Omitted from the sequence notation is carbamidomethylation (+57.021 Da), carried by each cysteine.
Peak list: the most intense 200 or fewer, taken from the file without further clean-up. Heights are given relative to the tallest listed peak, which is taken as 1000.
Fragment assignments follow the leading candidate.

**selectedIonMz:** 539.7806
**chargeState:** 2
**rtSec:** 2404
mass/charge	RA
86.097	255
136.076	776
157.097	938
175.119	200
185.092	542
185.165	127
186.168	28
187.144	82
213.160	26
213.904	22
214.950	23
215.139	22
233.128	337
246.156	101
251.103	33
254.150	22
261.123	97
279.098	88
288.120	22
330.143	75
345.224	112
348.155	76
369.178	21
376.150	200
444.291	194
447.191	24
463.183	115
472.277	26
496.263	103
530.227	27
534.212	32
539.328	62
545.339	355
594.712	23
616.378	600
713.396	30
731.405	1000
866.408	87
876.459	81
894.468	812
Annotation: y1 +R = 175.119; y2 +A = 246.156; y3 +V = 345.224; y4 +V = 444.291; y5 +T = 545.339; y6 +A = 616.378; y7 +D = 731.405; y8 +Y = 894.468; y9 2+ +P = 496.263; b2 +SP = 185.092; b3 +Y = 348.155; b4 +D = 463.183; y7-H2O = 713.396; y8-H2O = 876.459; b3-H2O = 330.143; a2 = 157.097; internal-PY-CO = 233.128; internal-YD-CO = 251.103; internal-PY = 261.123; internal-YD = 279.098; internal-DAT = 288.120; internal-PYD = 376.150; imm. Y = 136.076
Best hit: SPYDATVVAR
Confidence: 0.99
Competing matches: none found
PTMs: none
Calculated monoisotopic mass: 1077.5455 Da
Share of listed intensity explained: 88%
Cleavages seen: 9 of 9
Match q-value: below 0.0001

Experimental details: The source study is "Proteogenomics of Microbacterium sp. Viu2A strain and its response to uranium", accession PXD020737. Species of origin: Microbacterium sp. The sample: strain: Viu2A. Digestion enzyme: trypsin. Acquisition instrument: Q Exactive HF.